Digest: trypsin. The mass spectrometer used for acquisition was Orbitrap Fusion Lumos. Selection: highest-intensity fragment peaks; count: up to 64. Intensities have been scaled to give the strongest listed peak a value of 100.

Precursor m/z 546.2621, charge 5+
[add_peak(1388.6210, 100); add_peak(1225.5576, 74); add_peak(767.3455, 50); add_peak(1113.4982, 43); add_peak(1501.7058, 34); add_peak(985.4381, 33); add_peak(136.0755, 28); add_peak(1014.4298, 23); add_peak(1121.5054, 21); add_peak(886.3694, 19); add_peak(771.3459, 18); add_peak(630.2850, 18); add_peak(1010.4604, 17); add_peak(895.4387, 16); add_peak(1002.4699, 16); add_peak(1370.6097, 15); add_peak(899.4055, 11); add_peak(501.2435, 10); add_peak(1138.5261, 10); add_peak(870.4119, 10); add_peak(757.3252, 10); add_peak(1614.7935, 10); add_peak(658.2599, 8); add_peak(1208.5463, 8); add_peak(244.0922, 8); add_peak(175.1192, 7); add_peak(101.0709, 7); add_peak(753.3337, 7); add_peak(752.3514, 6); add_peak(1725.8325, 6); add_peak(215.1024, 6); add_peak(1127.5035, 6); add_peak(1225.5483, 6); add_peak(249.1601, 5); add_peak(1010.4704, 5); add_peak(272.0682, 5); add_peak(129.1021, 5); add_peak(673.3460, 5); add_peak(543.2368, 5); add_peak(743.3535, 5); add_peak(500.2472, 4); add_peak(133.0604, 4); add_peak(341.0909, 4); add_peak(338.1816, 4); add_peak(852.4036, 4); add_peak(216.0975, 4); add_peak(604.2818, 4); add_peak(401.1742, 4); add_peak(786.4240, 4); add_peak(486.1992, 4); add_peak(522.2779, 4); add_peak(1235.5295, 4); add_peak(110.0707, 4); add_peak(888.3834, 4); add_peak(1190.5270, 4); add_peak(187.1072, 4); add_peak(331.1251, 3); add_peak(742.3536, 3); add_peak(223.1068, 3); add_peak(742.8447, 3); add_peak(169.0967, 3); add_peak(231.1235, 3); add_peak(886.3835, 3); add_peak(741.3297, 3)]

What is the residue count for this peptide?
Peptide length = 21 residues.

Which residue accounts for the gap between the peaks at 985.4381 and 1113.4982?
The residue matching the gap of 128.0601 is glutamine (Q), residue mass 128.0586.

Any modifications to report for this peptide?
Yes, record carbamidomethylation on C6.

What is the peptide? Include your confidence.
VDERPC(cam)IDQLLYSQDKHEYYR [very high]

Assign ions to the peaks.
immonium Q at 101.0709; immonium H at 110.0707; immonium Y at 136.0755; y1 at 175.1192; a2 at 187.1072; b2 at 215.1024; internal-SQ at 216.0975; internal-DQ at 244.0922; internal-SQD at 331.1251; y2 at 338.1816; internal-DER at 401.1742; internal-PC(cam)ID at 486.1992; b4 at 500.2472; y3 at 501.2435; internal-ERPC(cam) at 543.2368; y9-H2O 2+ at 604.2818; y4 at 630.2850; y11-H2O 2+ at 742.3536; y11-NH3 2+ at 742.8447; y17 3+ at 743.3535; b6 at 757.3252; y5 at 767.3455; b7-H2O at 852.4036; b7 at 870.4119; y6 at 895.4387; b8 at 985.4381; y7 at 1010.4704; b9 at 1113.4982; y8-NH3 at 1121.5054; y8 at 1138.5261; y9 at 1225.5576; y10-H2O at 1370.6097; y10 at 1388.6210; y11 at 1501.7058; y12 at 1614.7935; y13-NH3 at 1725.8325

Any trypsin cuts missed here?
missed=1; after K16.